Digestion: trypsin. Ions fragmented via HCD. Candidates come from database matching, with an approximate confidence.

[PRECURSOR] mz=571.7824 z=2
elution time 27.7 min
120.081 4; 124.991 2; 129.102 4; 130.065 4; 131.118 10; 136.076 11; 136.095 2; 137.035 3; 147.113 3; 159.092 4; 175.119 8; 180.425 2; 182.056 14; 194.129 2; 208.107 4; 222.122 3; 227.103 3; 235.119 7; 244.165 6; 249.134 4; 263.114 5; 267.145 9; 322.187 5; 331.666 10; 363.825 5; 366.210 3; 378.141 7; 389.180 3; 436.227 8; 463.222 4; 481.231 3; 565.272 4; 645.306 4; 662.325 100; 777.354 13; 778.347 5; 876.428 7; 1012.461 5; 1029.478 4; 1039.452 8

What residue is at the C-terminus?
Arginine, i.e. R.

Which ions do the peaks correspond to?
120.081 -> Imm-F; 175.119 -> y1; 227.103 -> int PE; 249.134 -> b2-H2O; 267.145 -> b2; 322.187 -> y2; 331.666 -> y5^2; 366.210 -> b3; 389.180 -> y6^2; 436.227 -> y3; 565.272 -> y4; 645.306 -> y5-NH3; 662.325 -> y5; 777.354 -> y6; 876.428 -> y7; 1012.461 -> y8-NH3; 1029.478 -> y8

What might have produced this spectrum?
LH[Oxidation]VDPENFR, probability 90%

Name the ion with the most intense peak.
Ion: y5. m/z: 662.325. Corresponds to the last 5 residues (PENFR), charge 1+.

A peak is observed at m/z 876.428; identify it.
m/z 876.428 is identified as y7, representing the last 7 residues (VDPENFR), charge 1+.